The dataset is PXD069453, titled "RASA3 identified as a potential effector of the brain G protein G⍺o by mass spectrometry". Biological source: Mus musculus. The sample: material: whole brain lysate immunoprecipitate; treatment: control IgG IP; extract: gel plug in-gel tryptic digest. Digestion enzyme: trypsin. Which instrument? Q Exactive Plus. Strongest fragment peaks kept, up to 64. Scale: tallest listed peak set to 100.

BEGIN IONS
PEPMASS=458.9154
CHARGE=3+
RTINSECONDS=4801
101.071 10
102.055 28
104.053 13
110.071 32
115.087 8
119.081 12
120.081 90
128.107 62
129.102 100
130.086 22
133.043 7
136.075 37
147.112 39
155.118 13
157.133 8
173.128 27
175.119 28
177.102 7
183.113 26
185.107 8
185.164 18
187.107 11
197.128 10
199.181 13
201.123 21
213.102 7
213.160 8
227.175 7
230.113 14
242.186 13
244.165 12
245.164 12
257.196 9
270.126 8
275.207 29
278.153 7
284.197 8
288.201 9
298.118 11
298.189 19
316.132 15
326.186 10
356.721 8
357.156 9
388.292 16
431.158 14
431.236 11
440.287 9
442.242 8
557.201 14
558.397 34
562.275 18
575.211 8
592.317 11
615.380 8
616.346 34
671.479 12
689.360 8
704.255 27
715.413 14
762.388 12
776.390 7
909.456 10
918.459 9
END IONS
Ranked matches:
* [Acetyl]-LC[Carbamidomethyl]DSGELVAIKK	0.90
Theoretical neutral mass: 1373.7225 Da
Share of listed intensity explained: 39%
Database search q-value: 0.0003
Observed mass: 1373.724 Da
Order taken from the database: L1-C2, S4-G5, V8-A9
Identified fragments: 102.055: E immonium, 128.107: a1, 129.102: y1-H2O, 130.086: y1-NH3, 133.043: C(cam) immonium, 147.112: y1, 257.196: y2-H2O, 275.207: y2, 284.197: int LVA, 298.118: b2-H2O, 316.132: b2, 388.292: y3, 431.158: b3, 557.201: b5-H2O, 558.397: y5, 575.211: b5, 671.479: y6, 704.255: b6